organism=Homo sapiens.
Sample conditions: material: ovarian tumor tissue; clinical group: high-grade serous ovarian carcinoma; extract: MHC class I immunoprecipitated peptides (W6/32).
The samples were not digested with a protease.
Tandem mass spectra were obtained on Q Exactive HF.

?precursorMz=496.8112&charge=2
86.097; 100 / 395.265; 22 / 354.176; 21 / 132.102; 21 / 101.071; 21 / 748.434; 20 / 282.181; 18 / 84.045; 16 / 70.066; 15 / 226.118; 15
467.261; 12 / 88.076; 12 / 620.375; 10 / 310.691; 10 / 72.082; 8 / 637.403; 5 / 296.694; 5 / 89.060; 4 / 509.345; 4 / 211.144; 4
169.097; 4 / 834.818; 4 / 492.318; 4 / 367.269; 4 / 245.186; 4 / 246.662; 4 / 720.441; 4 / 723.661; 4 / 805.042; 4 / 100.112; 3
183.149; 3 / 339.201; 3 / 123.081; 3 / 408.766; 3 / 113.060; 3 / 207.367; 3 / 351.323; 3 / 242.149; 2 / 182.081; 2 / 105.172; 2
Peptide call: LPALPQQLI
How sure: 99%
Lower-ranked matches: none
Mods: none
Formula: C47H81N11O12
Monoisotopic mass: 991.6066 Da
Taxon: Homo sapiens
Precursor neutral mass: 991.608 Da
Fragment matches:
86.097; 100 = L/I immonium / 395.265; 22 = b4 / 354.176; 21 = internal PQQ / 132.102; 21 = y1 / 101.071; 21 = Q immonium / 748.434; 20 = b7 / 282.181; 18 = b3 / 84.045; 16 = Q-NH3 immonium / 70.066; 15 = P immonium / 226.118; 15 = internal PQ
467.261; 12 = internal LPQQ / 88.076; 12 = unassigned / 620.375; 10 = b6 / 310.691; 10 = unassigned / 72.082; 8 = unassigned / 637.403; 5 = unassigned / 296.694; 5 = unassigned / 89.060; 4 = unassigned / 509.345; 4 = unassigned / 211.144; 4 = b2
169.097; 4 = internal PA / 834.818; 4 = unassigned / 492.318; 4 = b5 / 367.269; 4 = a4 / 245.186; 4 = y2 / 246.662; 4 = unassigned / 720.441; 4 = a7 / 723.661; 4 = unassigned / 805.042; 4 = unassigned / 100.112; 3 = unassigned
183.149; 3 = a2 / 339.201; 3 = internal LPQ / 123.081; 3 = unassigned / 408.766; 3 = unassigned / 113.060; 3 = unassigned / 207.367; 3 = unassigned / 351.323; 3 = unassigned / 242.149; 2 = internal QL / 182.081; 2 = unassigned / 105.172; 2 = unassigned